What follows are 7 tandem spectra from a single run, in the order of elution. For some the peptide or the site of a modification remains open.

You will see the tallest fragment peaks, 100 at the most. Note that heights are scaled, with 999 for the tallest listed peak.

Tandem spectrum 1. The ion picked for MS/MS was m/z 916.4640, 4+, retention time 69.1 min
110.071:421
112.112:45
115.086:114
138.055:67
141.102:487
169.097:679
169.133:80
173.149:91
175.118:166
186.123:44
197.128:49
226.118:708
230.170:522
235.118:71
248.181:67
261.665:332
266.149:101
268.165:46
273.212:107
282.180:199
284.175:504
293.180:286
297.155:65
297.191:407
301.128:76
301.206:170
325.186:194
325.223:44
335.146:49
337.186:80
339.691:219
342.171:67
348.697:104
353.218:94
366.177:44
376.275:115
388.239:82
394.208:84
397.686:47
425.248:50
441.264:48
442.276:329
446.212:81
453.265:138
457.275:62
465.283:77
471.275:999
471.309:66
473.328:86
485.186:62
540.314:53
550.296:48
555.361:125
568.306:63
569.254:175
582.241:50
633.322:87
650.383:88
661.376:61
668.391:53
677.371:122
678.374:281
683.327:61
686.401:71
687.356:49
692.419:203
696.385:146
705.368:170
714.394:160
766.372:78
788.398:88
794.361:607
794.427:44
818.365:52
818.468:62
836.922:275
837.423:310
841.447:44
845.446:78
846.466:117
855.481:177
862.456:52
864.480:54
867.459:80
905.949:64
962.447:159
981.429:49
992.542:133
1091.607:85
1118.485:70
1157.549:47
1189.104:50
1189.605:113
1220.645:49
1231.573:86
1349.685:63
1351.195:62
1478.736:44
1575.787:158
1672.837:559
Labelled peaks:
110.071 immonium H
175.118 y1
226.118 int. PAG
230.170 cleaved tag
266.149 int. PAP
268.165 int. VPA
273.212 a1
282.180 int. PAL
297.155 int. QPA
301.206 b1
325.186 int. PAGV
337.186 int. PAPA
353.218 int. PALA
366.177 int. EVH
388.239 b2
394.208 int. PQPA
425.248 y4-NH3
442.276 y4
471.275 b3-H3PO4
485.186 int. PEEE
555.361 y5
568.306 int. PALASQ
569.254 b3
582.241 int. PPEEE
692.419 y6
696.385 b5-H3PO4
766.372 a5
788.398 y13^2+
794.361 b5
836.922 y14^2+
837.423 y14^2+ 13C
855.481 y7
864.480 b7-H3PO4
962.447 b7
992.542 y8
1091.607 y9
1189.104 y21^2+
1189.605 y21^2+ 13C
1220.645 y10
1349.685 y11
1351.195 y25^2+
1478.736 y12
1575.787 y13
1672.837 y14
Likeliest peptide: [+229.1629]-AST[+79.9663]PQPAPAGVPALASQHPPEEEVHYHLPVAR
Conf.: 98%
Residues whose order the peaks leave open: P4-Q5, P6-A7, P8-V11, P12-H18, P29-A31

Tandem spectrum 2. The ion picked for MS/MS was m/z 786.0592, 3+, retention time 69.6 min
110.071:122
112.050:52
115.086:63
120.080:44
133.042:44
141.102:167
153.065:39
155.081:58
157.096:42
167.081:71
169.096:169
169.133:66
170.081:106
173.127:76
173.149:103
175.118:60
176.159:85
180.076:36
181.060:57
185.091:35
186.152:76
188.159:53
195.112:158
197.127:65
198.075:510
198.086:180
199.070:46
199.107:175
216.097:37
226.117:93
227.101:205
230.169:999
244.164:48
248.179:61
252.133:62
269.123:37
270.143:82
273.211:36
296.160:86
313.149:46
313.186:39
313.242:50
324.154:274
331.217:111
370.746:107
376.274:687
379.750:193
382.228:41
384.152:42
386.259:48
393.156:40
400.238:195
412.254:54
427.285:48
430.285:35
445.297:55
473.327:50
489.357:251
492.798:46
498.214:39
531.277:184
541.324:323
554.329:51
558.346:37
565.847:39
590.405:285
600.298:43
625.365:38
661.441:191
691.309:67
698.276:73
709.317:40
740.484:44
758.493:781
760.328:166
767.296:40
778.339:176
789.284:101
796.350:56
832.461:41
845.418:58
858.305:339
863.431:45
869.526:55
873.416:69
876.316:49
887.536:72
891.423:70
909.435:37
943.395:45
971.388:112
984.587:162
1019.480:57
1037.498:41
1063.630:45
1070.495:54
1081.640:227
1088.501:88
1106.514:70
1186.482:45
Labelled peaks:
133.042 immonium C(cam)
141.102 int. AP-CO
169.096 int. AP
195.112 int. PP
198.086 int. QS-H2O
199.107 int. PE-CO
216.097 int. QS
227.101 int. PE
230.169 cleaved tag
252.133 int. PAT-H2O
270.143 int. PAT
324.154 int. PPE
331.217 b1
370.746 y5-H2O^2+
376.274 y1
379.750 y5^2+
400.238 b2-H3PO4
489.357 y2
492.798 y7^2+
498.214 b2
531.277 b3-H3PO4
541.324 y8^2+
590.405 y3
661.441 y4
691.309 b4-H3PO4
740.484 y5-H2O
758.493 y5
778.339 b5-H3PO4
789.284 b4
858.305 b5-H2O
869.526 y6-H2O
876.316 b5
887.536 y6
891.423 b6-H3PO4
971.388 b6-H2O
984.587 y7
1019.480 b7-H3PO4
1063.630 y8-H2O
1081.640 y8
1106.514 b8-H3PO4
1186.482 b8-H2O
Likeliest peptide: [+229.1629]-TS[+79.9663]MC[+57.0215]SIQSAPPEPATLK[+229.1629]
Conf.: 98%
Residues whose order the peaks leave open: M3-C4, I6-A9

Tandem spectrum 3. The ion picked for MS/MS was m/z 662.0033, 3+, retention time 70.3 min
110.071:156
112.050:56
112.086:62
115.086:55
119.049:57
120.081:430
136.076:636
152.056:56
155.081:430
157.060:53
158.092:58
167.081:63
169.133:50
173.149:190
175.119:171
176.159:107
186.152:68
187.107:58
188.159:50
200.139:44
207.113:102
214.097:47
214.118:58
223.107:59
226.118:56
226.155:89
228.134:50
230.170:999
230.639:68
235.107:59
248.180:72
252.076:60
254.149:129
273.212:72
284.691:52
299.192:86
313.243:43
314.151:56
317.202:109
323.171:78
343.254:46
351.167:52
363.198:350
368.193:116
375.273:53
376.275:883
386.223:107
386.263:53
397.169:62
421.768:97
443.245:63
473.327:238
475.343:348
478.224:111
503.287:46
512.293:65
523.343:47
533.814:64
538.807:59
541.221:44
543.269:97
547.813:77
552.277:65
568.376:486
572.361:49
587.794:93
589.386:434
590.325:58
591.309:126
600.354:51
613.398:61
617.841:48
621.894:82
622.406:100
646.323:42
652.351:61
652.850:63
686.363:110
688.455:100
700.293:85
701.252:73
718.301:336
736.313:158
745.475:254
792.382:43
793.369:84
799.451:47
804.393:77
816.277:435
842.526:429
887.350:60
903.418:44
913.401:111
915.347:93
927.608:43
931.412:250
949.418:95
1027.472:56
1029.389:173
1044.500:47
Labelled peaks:
230.170 cleaved tag
254.149 int. PGV
317.202 b1
368.193 int. PGVN
376.275 y1
386.223 b2-H3PO4
421.768 y6^2+
443.245 b3-H3PO4
475.343 y2
541.221 b3
572.361 y3-NH3
589.386 y3
688.455 y4
701.252 b4
718.301 b5-H3PO4
745.475 y5
816.277 b5
842.526 y6
887.350 a6
915.347 b6
931.412 b7-H3PO4
1029.389 b7
1044.500 b8-H3PO4
Likeliest peptide: [+229.1629]-SS[+79.9663]GC[+57.0215]DVNLPGVNVK[+229.1629]
Conf.: 80%
Close rivals: [+229.1629]-S[+79.9663]SGC[+57.0215]DVNLPGVNVK[+229.1629] [15%]
The doubt is over which residue is modified.

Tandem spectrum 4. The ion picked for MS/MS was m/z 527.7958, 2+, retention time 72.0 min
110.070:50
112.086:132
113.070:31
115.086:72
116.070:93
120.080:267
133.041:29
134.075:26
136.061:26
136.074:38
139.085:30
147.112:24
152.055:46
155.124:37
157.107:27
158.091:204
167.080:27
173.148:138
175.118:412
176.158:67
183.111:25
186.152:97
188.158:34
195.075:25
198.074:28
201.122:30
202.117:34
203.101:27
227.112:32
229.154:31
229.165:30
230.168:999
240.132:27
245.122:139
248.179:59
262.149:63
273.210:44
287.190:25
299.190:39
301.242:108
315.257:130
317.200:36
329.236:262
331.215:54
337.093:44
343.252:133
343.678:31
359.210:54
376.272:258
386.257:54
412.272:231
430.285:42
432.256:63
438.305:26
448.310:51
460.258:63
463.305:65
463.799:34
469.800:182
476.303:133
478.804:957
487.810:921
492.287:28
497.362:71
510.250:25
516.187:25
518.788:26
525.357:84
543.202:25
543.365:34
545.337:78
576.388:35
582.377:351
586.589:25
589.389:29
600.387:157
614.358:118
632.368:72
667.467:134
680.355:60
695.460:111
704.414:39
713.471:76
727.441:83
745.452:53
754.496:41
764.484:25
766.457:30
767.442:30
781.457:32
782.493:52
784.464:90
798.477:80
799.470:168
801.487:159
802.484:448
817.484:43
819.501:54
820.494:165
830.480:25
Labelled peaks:
112.086 immonium R-NH3
157.107 y1-H2O
158.091 y1-NH3
175.118 y1
230.168 cleaved tag
245.122 y2-NH3
262.149 y2
315.257 a1
343.252 b1
412.272 b2-H3PO4
432.256 y4
478.804 precursor-H3PO4^2+
510.250 b2
518.788 precursor-H2O^2+
525.357 b3-H3PO4
545.337 y5
582.377 b4-H3PO4
614.358 y6-H3PO4
680.355 b4
695.460 b5-H3PO4
782.493 b6-H3PO4
Likeliest peptide: [+229.1629]-LS[+79.9663]LGLSR
Conf.: 90%
Close rivals: [+229.1629]-IS[+79.9663]LGISR [10%]
These differ only by I and L, which have the same mass.
Residues whose order the peaks leave open: none

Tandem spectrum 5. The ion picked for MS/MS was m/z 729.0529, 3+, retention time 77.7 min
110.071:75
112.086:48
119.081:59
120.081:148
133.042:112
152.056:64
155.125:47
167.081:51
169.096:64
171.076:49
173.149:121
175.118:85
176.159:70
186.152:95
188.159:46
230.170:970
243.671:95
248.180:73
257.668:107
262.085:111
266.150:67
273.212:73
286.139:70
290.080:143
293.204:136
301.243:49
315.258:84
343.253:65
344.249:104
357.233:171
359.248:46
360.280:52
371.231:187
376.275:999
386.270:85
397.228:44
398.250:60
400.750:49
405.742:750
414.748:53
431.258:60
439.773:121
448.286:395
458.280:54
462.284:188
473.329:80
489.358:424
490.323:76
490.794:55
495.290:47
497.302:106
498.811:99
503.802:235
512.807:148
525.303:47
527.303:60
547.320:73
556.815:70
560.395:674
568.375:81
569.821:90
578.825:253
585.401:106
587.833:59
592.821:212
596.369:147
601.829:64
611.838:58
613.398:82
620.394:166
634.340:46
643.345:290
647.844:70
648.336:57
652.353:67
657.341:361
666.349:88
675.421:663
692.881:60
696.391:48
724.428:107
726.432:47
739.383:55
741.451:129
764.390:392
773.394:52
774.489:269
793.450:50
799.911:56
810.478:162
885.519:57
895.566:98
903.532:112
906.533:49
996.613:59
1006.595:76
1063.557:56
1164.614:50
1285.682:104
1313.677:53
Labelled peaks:
112.086 immonium R-NH3
133.042 immonium C(cam)
230.170 cleaved tag
257.668 b2^2+
262.085 int. TC[+57.0215]
286.139 int. VDA
290.080 int. C[+57.0215]E
359.248 y1-NH3
371.231 b4^2+
376.275 y1
386.270 b1
405.742 b5-H3PO4^2+
462.284 b6-H3PO4^2+
489.358 y2
497.302 b2-NH3
512.807 b7-H3PO4^2+
560.395 y3
585.401 a3
592.821 b8-H3PO4^2+
596.369 b3-NH3
613.398 b3
657.341 b9-H3PO4^2+
675.421 y4
696.391 precursor-H3PO4^3+
724.428 b4-NH3
741.451 b4
764.390 b11-H3PO4^2+
774.489 y5
799.911 b12-H3PO4^2+
810.478 b5-H3PO4
885.519 y6-H2O
903.532 y6
1063.557 y7
1164.614 y8
1313.677 b9-H3PO4
Likeliest peptide: [+229.1629]-RQVQS[+79.9663]LTC[+57.0215]EVDALK[+229.1629]
Conf.: 99%
Residues whose order the peaks leave open: S5-L6

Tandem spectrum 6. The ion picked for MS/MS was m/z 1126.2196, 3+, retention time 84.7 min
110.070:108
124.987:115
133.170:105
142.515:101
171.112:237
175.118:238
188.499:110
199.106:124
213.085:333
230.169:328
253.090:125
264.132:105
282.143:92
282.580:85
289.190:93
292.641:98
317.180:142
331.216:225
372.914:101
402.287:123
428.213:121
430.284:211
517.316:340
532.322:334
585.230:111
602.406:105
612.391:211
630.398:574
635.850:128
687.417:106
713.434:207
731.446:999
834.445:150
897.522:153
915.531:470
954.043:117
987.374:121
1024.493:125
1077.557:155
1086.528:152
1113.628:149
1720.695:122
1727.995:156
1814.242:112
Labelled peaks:
110.070 immonium H
171.112 int. TP-CO
175.118 y1
199.106 int. TP
213.085 int. PD
230.169 cleaved tag
253.090 int. DH
264.132 int. PSP-H2O
282.143 int. PSP
331.216 b1
402.287 a2
428.213 int. PTTQ
430.284 b2
517.316 b3
532.322 y4
602.406 a4
612.391 b4-H2O
630.398 b4
713.434 b5-H2O
731.446 b5
834.445 y7
897.522 b7-H2O
915.531 b7
1086.528 y9
1113.628 b9
Likeliest peptide: [+229.1629]-TVSLTPSPTTQVET[+79.9663]PDLVDHDNTSPLFR
Conf.: 70%
Close rivals: [+229.1629]-TVSLTPSPTT[+79.9663]QVETPDLVDHDNTSPLFR [15%]
The doubt is over which residue is modified.

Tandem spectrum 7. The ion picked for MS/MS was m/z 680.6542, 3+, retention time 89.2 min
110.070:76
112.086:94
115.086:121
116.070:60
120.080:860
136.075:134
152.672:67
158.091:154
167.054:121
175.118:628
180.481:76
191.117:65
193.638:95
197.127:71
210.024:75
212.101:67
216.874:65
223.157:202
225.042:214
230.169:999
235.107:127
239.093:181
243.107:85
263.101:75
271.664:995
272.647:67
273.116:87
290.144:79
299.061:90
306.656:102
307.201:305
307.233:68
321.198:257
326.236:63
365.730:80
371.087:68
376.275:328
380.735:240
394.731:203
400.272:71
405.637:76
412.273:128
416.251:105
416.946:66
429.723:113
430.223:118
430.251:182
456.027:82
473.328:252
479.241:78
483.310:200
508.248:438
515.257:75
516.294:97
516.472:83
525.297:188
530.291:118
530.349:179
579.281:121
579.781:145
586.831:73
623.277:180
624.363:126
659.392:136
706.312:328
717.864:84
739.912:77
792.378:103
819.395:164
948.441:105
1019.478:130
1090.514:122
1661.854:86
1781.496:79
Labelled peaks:
112.086 immonium R-NH3
120.080 immonium F
158.091 y1-NH3
175.118 y1
193.638 b1^2+
230.169 cleaved tag
271.664 b3-H3PO4^2+
273.116 y2-NH3
290.144 y2
321.198 b4-H3PO4^2+
394.731 b5-H3PO4^2+
430.251 b6-H3PO4^2+
479.241 b6^2+
508.248 y4
530.291 b8-H3PO4^2+
579.281 b8^2+
579.781 b8^2+ 13C
586.831 b9-H3PO4^2+
623.277 y5
706.312 y6-CH4SO
717.864 b11-H3PO4^2+
819.395 y7-CH4SO
948.441 y8-CH4SO
1019.478 y9-CH4SO
1090.514 y10-CH4SO
Likeliest peptide: [+229.1629]-RSS[+79.9663]VFAAEIM[+15.9949]DAFDR
Conf.: 85%
Close rivals: [+229.1629]-RS[+79.9663]SVFAAEIM[+15.9949]DAFDR [15%]
The doubt is over which residue is modified.
Residues whose order the peaks leave open: S2-A6, A7-E8, I9-M10, A12-F13

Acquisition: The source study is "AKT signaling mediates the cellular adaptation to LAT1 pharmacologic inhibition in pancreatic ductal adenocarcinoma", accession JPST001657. This sample is of Homo sapiens origin. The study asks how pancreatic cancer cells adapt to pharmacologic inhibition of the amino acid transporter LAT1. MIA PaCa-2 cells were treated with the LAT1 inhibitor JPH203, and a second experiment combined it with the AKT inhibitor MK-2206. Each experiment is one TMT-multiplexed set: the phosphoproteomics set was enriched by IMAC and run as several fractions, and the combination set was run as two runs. The protease used was trypsin. Acquisition was done on Q Exactive.